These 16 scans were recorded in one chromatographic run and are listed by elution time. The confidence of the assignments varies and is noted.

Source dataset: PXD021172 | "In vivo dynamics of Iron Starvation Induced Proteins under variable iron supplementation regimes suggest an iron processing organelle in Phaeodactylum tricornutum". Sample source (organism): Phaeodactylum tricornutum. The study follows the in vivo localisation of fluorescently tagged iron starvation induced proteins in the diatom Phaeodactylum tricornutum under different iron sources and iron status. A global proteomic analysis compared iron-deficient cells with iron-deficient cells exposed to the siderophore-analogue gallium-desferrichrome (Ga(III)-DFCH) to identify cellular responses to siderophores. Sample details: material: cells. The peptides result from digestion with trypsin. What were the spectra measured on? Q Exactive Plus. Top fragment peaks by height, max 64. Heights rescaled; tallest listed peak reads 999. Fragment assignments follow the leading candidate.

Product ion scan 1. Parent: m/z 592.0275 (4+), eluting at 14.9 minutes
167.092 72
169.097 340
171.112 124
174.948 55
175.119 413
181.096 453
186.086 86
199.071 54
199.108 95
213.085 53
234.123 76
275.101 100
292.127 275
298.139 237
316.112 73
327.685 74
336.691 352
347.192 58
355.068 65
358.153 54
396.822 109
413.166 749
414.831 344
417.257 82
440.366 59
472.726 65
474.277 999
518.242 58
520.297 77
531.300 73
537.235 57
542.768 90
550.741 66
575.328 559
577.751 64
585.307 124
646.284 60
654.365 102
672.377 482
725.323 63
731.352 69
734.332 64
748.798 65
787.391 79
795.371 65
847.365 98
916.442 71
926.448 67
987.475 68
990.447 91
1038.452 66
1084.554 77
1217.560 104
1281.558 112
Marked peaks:
- 169.097: internal PA
- 171.112: internal PT-CO
- 175.119: y1
- 181.096: internal PT-H2O
- 199.108: internal PT
- 213.085: internal DP
- 275.101: b2-NH3
- 292.127: b2
- 298.139: internal PAE
- 316.112: internal AED
- 327.685: y7-H2O^2
- 336.691: y7^2
- 358.153: internal H[+57.0215]Y
- 413.166: internal PAED
- 417.257: y4
- 474.277: y5
- 542.768: y11^2
- 575.328: y6
- 654.365: y7-H2O
- 672.377: y7
- 725.323: b11^2
- 787.391: y8
- 847.365: b13^2
- 916.442: y9
- 987.475: y10
- 1084.554: y11
- 1217.560: b9-CH4SO
- 1281.558: b9
Match: YQEEM[+15.9949]KH[+57.0215]YVPAEDPTGGGKR
Match confidence: 35%
Alternative assignments: YQEE[+57.0215]M[+15.9949]KHYVPAEDPTGGGKR (confidence 15%); YQE[+57.0215]EM[+15.9949]KHYVPAEDPTGGGKR (confidence 15%)

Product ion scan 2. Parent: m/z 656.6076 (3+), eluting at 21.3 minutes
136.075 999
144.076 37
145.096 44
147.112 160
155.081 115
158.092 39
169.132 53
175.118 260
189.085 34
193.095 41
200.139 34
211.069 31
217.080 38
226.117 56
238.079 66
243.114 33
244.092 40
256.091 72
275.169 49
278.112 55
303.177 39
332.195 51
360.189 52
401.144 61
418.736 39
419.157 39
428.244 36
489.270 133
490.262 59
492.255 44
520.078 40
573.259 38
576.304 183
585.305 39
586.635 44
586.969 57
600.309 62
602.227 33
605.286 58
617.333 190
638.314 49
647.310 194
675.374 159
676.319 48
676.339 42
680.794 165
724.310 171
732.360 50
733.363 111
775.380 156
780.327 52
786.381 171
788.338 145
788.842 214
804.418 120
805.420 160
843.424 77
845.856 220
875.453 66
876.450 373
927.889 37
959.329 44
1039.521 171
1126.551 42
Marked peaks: no ion series assigned
Match: no reliable match

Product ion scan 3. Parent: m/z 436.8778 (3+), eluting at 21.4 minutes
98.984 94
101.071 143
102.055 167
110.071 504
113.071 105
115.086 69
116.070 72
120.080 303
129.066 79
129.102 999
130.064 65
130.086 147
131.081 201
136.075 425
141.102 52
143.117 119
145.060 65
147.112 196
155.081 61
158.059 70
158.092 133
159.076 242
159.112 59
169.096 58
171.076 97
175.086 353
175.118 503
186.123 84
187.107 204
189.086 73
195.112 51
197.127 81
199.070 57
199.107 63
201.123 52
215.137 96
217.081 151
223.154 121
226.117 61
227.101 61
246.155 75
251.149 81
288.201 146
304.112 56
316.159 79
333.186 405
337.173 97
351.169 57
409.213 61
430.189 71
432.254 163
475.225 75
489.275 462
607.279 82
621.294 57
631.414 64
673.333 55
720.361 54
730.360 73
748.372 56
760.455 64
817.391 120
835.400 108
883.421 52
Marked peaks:
- 131.081: a2
- 158.092: y1-NH3
- 159.076: b2
- 175.118: y1
- 246.155: y2
- 304.112: internal STD
- 316.159: y3-NH3
- 333.186: y3
- 337.173: y6-H2O^2
- 432.254: y4
- 489.275: y5
- 673.333: y6-H2O
- 730.360: y7-H2O
- 748.372: y7
- 817.391: y8-H2O
- 835.400: y8
Match: ASTDVSGW[+15.9949]GVSAR
Match confidence: 75%

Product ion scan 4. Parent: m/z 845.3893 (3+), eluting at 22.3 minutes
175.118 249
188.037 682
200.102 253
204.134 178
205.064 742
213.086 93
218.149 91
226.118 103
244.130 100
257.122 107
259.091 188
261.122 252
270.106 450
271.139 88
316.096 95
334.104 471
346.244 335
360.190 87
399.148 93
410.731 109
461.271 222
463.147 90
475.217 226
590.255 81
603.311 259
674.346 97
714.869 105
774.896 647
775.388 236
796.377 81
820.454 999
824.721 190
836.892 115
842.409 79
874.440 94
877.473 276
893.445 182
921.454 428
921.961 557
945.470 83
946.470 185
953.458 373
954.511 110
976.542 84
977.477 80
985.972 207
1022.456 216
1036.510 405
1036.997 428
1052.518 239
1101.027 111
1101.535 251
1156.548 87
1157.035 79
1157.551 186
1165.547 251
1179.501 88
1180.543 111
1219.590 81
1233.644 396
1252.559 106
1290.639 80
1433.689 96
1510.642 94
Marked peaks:
- 205.064: b2
- 218.149: y2
- 257.122: internal NAA
- 270.106: b3-CH4SO
- 316.096: b3-H2O
- 334.104: b3
- 346.244: y3
- 360.190: internal VPY
- 399.148: b4-CH4SO
- 410.731: y7^2
- 461.271: y4
- 463.147: b4
- 475.217: internal PYVD
- 603.311: internal PYVDK
- 674.346: internal PYVDKA
- 820.454: y7
- 921.454: y18^2
- 921.961: y18^2 M+1
- 976.542: y9
- 985.972: y19^2
- 1036.510: y20^2
- 1101.027: y21^2
- 1101.535: y21^2 M+1
- 1156.548: y22-H2O^2
- 1157.035: y22-NH3^2
- 1165.547: y22^2
- 1233.644: y12
Match: GM[+15.9949]EETEGTNAAH[+57.0215]GEAGVPYVDKAK
Match confidence: 35%

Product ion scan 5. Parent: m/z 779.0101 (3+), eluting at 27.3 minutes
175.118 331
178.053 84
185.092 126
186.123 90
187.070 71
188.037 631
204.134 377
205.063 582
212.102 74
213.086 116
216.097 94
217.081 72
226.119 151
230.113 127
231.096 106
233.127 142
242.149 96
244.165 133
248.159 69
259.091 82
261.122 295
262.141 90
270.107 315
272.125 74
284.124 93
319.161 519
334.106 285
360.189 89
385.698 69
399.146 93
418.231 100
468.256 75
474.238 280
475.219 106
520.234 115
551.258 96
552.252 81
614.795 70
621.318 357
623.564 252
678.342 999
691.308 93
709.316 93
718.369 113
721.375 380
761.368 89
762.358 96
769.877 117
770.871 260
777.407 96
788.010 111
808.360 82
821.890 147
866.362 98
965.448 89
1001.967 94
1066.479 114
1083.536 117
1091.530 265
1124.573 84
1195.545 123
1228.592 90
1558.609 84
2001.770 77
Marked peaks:
- 186.123: y1-H2O
- 204.134: y1
- 205.063: b2
- 270.107: b3-CH4SO
- 319.161: y2
- 334.106: b3
- 360.189: internal VPY
- 418.231: y3
- 475.219: internal PYVD
- 614.795: y11^2
- 678.342: y5
- 777.407: y6
- 821.890: y16^2
- 1091.530: y10
- 1228.592: y11
- 1558.609: b16
Match: GM[+15.9949]EETEGTNAAHGEAGVPYVDK[+57.0215]
Match confidence: 30%
Alternative assignments: GM[+15.9949]EETEGTNAAHGEAGVPYVD[+57.0215]K (confidence 10%)

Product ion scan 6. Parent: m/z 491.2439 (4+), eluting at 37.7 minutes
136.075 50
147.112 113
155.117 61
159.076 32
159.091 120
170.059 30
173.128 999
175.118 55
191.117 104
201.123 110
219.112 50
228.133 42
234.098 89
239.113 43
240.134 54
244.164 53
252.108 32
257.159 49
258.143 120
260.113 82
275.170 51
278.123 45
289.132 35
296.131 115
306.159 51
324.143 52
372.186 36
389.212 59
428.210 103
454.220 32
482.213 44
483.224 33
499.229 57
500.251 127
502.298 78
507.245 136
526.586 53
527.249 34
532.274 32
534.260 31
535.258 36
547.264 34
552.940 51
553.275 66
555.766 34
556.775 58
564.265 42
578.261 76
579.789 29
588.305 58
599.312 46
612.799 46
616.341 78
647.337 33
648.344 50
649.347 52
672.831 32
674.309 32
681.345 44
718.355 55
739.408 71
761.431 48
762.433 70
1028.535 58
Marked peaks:
- 147.112: y1
- 159.076: b1
- 159.091: imm W
- 240.134: b2-H2O
- 257.159: y2-H2O
- 258.143: b2
- 275.170: y2
- 372.186: y3-NH3
- 389.212: y3
- 502.298: y4
- 535.258: b5-H2O
- 553.275: b5
- 599.312: y5-NH3
- 616.341: y5
Match: [+57.0215]-TVGTHWFSEMINLNQK
Match confidence: 65%
Alternative assignments: TVGTH[+57.0215]WFSEMINLNQK (confidence 5%)

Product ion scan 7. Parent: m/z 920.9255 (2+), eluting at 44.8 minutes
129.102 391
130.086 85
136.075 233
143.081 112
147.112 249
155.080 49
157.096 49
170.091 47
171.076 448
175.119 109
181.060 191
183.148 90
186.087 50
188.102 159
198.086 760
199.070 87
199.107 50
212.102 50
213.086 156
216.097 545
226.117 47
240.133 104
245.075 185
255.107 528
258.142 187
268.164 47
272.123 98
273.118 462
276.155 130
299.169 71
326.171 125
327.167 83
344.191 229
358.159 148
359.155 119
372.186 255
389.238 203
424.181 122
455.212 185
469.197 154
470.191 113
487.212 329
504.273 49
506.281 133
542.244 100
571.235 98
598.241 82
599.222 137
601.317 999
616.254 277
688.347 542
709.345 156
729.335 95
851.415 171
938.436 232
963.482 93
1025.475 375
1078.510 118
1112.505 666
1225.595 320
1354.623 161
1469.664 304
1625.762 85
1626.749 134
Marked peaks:
- 129.102: y1-H2O
- 130.086: y1-NH3
- 136.075: imm Y
- 147.112: y1
- 157.096: internal GV
- 188.102: a2
- 198.086: b2-H2O
- 213.086: internal PD
- 216.097: b2
- 245.075: internal DE
- 255.107: b3-H2O
- 258.142: y2-H2O
- 272.123: internal GVD
- 273.118: b3
- 276.155: y2
- 326.171: internal PDL
- 344.191: a4
- 358.159: internal DEL
- 359.155: internal SGVD
- 372.186: b4
- 389.238: y3
- 455.212: internal PDLE
- 487.212: b5
- 598.241: b6-H2O
- 601.317: y5
- 616.254: b6
- 688.347: y6
- 729.335: b7
- 851.415: y7
- 938.436: y8
- 1025.475: y9
- 1112.505: y10
- 1225.595: y11
- 1354.623: y12
- 1469.664: y13
Match: [+57.0215]-ASGVDELSSSYSPDLEK
Match confidence: 65%

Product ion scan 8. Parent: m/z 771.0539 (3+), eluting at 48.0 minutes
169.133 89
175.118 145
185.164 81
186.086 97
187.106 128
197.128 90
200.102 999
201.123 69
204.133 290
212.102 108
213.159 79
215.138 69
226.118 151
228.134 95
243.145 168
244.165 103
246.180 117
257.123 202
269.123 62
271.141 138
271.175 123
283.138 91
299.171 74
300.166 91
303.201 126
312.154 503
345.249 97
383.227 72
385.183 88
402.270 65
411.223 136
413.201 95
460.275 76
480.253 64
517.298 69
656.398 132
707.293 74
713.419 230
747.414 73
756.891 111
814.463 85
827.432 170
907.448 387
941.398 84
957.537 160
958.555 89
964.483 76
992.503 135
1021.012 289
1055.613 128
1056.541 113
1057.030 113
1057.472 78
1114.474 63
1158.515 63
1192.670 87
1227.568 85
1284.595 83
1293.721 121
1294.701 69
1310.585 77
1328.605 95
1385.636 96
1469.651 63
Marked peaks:
- 169.133: internal PV-CO
- 186.086: internal AGG
- 187.106: y1-NH3
- 197.128: internal PV
- 200.102: b3
- 201.123: internal SI
- 204.133: y1
- 215.138: internal IT
- 228.134: internal GGI
- 243.145: a4
- 257.123: internal AAGG
- 271.141: b4
- 299.171: internal AGGI
- 303.201: y2
- 312.154: internal PVD
- 383.227: internal ALTP
- 385.183: b6
- 402.270: y3
- 411.223: internal PVDV
- 413.201: internal TPVD
- 480.253: b7-H2O
- 517.298: y4
- 713.419: y6
- 747.414: y14^2
- 814.463: y7
- 827.432: y15^2
- 907.448: y16^2
- 992.503: y18^2
- 1021.012: y19^2
- 1055.613: y10
- 1056.541: y20^2
- 1192.670: y11
- 1293.721: y12
Match: GAAAGGIC[+57.0215]C[+57.0215]SITHGALTPVDVVK[+57.0215]
Match confidence: 70%
Alternative assignments: GAAAGGIC[+57.0215]C[+57.0215]SITHGALTPVD[+57.0215]VVK (confidence 5%)

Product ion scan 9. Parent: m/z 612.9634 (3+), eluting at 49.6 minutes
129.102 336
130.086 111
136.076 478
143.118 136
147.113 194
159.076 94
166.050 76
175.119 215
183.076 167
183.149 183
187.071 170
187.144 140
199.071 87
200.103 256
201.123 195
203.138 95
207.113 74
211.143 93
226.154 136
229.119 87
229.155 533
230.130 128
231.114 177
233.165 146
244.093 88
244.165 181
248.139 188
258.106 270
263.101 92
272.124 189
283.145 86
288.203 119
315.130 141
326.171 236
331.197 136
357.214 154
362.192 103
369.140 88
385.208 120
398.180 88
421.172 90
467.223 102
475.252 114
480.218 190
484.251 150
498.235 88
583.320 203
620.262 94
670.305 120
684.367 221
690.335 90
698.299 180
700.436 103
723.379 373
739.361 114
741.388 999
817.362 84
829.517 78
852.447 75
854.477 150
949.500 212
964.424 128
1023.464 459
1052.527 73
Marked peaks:
- 129.102: y1-H2O
- 130.086: y1-NH3
- 136.076: imm Y
- 147.113: y1
- 183.076: b2-NH3
- 200.103: b2
- 226.154: y2-H2O
- 244.165: y2
- 258.106: internal DAA
- 315.130: b3
- 331.197: y3
- 362.192: y7-H2O^2
- 369.140: b4-NH3
- 421.172: internal DAAY
- 467.223: y4-NH3
- 484.251: y4
- 583.320: y5
- 620.262: b6
- 684.367: y6
- 723.379: y7-H2O
- 741.388: y7
- 854.477: y8
- 1052.527: y10-H2O
Match: AQDAAYFDTLGTVH[+15.9949]SPK
Match confidence: 90%
Explained intensity: 46%

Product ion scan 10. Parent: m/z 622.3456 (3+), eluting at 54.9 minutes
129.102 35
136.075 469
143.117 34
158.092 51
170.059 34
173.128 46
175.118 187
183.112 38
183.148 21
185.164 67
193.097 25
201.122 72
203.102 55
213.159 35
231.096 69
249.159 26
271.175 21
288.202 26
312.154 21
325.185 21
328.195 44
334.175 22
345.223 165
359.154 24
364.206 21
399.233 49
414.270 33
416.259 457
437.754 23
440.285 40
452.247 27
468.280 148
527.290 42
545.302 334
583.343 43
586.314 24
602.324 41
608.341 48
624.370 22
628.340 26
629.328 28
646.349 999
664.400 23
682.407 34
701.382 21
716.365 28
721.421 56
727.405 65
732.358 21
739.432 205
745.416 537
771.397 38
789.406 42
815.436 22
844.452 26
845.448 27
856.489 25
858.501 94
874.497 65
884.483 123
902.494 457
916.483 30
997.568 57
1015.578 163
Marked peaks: no ion series assigned
Match: no reliable match

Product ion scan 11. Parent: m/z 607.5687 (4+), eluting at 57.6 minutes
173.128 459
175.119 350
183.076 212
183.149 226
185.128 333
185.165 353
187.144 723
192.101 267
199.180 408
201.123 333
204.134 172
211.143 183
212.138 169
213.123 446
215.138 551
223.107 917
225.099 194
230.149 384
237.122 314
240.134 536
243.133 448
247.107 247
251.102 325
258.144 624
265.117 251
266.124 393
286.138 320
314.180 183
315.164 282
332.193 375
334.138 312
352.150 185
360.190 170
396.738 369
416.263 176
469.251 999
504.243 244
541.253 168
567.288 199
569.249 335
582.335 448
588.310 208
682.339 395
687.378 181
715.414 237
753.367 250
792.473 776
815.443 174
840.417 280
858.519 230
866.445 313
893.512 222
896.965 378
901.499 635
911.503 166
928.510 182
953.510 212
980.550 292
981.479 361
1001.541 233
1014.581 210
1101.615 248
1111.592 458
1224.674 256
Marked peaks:
- 204.134: y2
- 230.149: a2
- 240.134: b2-H2O
- 258.144: b2
- 286.138: internal STP
- 314.180: y3-H2O
- 315.164: y3-NH3
- 332.193: y3
- 334.138: internal SYT-H2O
- 352.150: internal SYT
- 396.738: y7^2
- 469.251: y4
- 504.243: b4-H2O
- 582.335: y5
- 792.473: y7
- 840.417: y15^2
- 893.512: y8
- 896.965: y16^2
- 953.510: y17^2
- 980.550: y9
- 1111.592: y10
- 1224.674: y11
Match: [+57.0215]-ISYTILC[+57.0215]ASHLMSTPLIHQGK
Match confidence: 70%

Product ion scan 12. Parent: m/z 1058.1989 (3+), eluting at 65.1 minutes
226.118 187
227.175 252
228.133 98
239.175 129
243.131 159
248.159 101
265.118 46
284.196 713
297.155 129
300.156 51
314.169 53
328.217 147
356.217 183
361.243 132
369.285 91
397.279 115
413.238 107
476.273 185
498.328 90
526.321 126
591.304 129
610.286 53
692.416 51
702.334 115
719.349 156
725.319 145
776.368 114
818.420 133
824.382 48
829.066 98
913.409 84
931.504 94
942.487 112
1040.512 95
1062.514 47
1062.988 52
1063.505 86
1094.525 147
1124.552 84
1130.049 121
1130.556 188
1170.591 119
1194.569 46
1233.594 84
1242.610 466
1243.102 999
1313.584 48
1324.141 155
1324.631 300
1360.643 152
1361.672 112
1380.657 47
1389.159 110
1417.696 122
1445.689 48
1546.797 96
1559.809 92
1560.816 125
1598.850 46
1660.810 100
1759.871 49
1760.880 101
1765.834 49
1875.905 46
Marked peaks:
- 248.159: y2
- 284.196: b3
- 297.155: internal PQA
- 356.217: internal LLE
- 361.243: y3
- 369.285: a4
- 397.279: b4
- 476.273: y4
- 498.328: a5
- 526.321: b5
- 591.304: y5
- 702.334: y6-NH3
- 719.349: y6
- 818.420: y7
- 931.504: y8
- 1094.525: y19^2
- 1130.049: y20^2
- 1130.556: y20^2 M+1
- 1233.594: y22-H2O^2
- 1242.610: y22^2
- 1243.102: y22^2 M+1
- 1324.141: y23^2
- 1417.696: y12
- 1660.810: y14
- 1759.871: y15
- 1760.880: y15 M+1
Match: AVLLEYPQAGQQDVDKGGWE[+57.0215]LVQDDLTK
Match confidence: 70%

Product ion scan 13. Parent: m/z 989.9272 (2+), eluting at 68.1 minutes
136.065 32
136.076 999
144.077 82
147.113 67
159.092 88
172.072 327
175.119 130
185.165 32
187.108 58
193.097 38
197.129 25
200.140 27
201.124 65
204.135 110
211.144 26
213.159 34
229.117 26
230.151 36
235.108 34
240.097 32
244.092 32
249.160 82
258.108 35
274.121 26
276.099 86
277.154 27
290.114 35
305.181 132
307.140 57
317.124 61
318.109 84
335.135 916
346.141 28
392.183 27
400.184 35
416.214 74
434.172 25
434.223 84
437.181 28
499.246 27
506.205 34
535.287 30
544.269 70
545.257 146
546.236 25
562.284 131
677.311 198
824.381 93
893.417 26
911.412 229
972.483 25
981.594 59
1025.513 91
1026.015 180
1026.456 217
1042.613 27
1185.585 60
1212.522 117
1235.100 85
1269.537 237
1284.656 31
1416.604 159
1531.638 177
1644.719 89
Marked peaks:
- 136.076: imm Y
- 144.077: a2
- 159.092: imm W
- 172.072: b2
- 187.108: y1-NH3
- 201.124: internal ID-CO
- 204.135: y1
- 229.117: internal ID
- 235.108: internal SF
- 240.097: internal QE-H2O
- 244.092: internal DQ
- 249.160: internal YI-CO
- 258.108: internal QE
- 277.154: internal YI
- 305.181: y2
- 307.140: a3
- 317.124: b3-H2O
- 318.109: b3-NH3
- 335.135: b3
- 392.183: internal YID
- 416.214: y3-H2O
- 434.223: y3
- 506.205: internal DFGW
- 544.269: y4-H2O
- 545.257: y4-NH3
- 562.284: y4
- 677.311: y5
- 824.381: y6
- 911.412: y7
- 1212.522: y9
- 1269.537: y10
- 1416.604: y11
- 1531.638: y12
- 1644.719: y13
Match: NGYIDFGWDSFDQETK[+57.0215]
Match confidence: 50%
Alternative assignments: NGYIDFGWDSFDQE[+57.0215]TK (confidence 25%)

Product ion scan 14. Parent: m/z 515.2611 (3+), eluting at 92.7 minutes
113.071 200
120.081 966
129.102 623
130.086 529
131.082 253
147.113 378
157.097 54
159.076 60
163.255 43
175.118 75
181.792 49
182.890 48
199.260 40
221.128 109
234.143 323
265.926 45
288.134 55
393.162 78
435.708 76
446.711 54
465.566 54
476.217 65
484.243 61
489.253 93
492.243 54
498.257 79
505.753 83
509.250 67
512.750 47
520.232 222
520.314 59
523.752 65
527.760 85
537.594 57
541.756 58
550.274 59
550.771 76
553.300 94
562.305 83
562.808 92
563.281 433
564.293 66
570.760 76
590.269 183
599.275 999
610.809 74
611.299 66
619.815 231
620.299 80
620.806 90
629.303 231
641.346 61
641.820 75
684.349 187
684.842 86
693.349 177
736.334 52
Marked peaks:
- 120.081: imm F
- 129.102: y1-H2O
- 130.086: y1-NH3
- 131.082: a2
- 147.113: y1
- 159.076: b2
- 234.143: y2
- 288.134: b3-H2O
- 509.250: p-H2O^3
- 553.300: y10-H2O^2
- 562.305: y10^2
- 562.808: y10^2 M+1
- 610.809: y11-H2O^2
- 611.299: y11-NH3^2
- 619.815: y11^2
- 684.349: y12-H2O^2
- 684.842: y12-NH3^2
- 693.349: y12^2
Match: GTFDLVNILADLSK with a calcium ion in place of two protons (+37.947 Da) (unlocalised)
Match confidence: 40%

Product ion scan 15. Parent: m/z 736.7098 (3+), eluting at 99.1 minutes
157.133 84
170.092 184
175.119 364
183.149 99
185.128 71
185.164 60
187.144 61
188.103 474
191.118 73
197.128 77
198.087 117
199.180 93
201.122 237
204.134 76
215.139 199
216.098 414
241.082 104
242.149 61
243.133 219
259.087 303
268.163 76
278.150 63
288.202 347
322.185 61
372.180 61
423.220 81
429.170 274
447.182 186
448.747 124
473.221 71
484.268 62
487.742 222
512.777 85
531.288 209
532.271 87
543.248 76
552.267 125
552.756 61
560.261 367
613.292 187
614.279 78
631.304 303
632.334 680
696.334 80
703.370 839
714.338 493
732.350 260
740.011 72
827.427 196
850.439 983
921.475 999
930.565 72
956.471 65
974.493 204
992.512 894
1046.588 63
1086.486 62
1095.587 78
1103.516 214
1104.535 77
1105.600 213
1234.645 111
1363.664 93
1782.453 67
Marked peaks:
- 157.133: internal LA-CO
- 175.119: y1
- 185.128: internal LA
- 187.144: internal TL-CO
- 188.103: a2
- 197.128: internal TL-H2O
- 198.087: b2-H2O
- 215.139: internal TL
- 216.098: b2
- 242.149: internal GLA
- 243.133: internal LE
- 288.202: y2
- 429.170: b5-H2O
- 447.182: b5
- 473.221: internal TLEE
- 531.288: y4
- 532.271: a6
- 560.261: b6
- 613.292: b7-H2O
- 631.304: b7
- 632.334: y5
- 703.370: y6
- 714.338: b8-H2O
- 732.350: b8
- 827.427: b9-H2O
- 850.439: y7
- 921.475: y8
- 956.471: b10-H2O
- 992.512: y9
- 1103.516: b11
- 1105.600: y10
- 1234.645: y11
Match: [+57.0215]-SASSGLATLEEIAAFATNELR
Match confidence: 50%

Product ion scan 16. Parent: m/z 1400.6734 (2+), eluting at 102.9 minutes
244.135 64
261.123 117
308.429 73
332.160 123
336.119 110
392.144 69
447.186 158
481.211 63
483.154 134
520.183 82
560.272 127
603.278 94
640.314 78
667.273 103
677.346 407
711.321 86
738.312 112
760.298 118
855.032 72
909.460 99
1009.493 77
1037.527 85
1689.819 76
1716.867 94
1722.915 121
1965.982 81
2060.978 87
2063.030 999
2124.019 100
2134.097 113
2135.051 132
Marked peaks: no ion series assigned
Match: no confident match